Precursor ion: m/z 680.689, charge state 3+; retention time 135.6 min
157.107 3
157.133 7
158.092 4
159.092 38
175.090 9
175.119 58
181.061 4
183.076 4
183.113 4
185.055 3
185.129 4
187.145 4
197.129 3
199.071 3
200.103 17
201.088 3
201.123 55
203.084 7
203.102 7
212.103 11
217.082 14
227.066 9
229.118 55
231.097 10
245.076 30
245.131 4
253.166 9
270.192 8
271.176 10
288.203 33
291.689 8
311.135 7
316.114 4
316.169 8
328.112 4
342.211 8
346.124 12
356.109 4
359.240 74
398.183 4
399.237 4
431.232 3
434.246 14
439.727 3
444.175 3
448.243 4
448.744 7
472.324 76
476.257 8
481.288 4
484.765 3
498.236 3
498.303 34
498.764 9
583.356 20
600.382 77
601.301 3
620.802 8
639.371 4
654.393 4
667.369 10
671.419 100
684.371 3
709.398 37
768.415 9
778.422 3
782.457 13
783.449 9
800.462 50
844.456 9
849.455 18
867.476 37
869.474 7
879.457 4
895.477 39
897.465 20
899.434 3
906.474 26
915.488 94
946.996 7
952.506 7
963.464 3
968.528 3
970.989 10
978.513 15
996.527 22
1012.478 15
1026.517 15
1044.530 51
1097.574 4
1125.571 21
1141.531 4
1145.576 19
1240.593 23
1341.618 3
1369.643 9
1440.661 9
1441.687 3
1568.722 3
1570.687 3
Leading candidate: unassigned
Measured neutral mass: 2039.045 Da

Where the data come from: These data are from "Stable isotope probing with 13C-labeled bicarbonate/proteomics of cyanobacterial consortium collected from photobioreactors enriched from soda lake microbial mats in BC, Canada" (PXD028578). Sample conditions: organism: cyanobacterial consortium (Candidatus Phormidium alkaliphilum with heterotrophic bacteria); material: cell pellet; treatment: 13C-bicarbonate (2% 13C); setting: stirred photobioreactor, 16:8 h light:dark. Digest: trypsin. Tandem mass spectra were obtained on Q Exactive by means of HCD fragmentation.